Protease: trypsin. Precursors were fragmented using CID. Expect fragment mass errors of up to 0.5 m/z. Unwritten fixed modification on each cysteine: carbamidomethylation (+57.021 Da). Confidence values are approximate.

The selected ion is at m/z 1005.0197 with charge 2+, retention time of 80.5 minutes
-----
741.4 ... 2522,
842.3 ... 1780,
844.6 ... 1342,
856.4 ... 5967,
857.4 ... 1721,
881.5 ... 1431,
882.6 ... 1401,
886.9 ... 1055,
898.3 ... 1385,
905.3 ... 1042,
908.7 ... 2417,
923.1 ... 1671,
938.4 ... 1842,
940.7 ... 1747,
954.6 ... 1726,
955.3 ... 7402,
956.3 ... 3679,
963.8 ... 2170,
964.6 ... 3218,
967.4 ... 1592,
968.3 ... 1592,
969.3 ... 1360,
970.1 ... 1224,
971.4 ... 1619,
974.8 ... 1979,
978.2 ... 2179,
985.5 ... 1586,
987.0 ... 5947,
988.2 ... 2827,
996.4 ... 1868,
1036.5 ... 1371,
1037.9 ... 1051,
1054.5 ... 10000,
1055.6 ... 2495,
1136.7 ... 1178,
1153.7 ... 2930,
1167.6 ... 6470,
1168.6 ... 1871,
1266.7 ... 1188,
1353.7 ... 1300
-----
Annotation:
y6: 741.4
y7 +D: 856.4
y8 +V: 955.3
y9 +V: 1054.5
y10 +I: 1167.6
y11 +V: 1266.7
y12 +S: 1353.7
b8: 842.3
b11 +IVV: 1153.7
b9-NH3 or y8-NH3: 938.4
b10-H2O or y9-H2O: 1036.5
y7 13C: 857.4
y8 13C: 956.3
y9 13C: 1055.6
y10 13C: 1168.6
Candidate peptides:
#1 LLEQGDSVIVVDNFFTGR (confidence 90%)
Explained intensity: 53%
Bonds covered: 7 of 17
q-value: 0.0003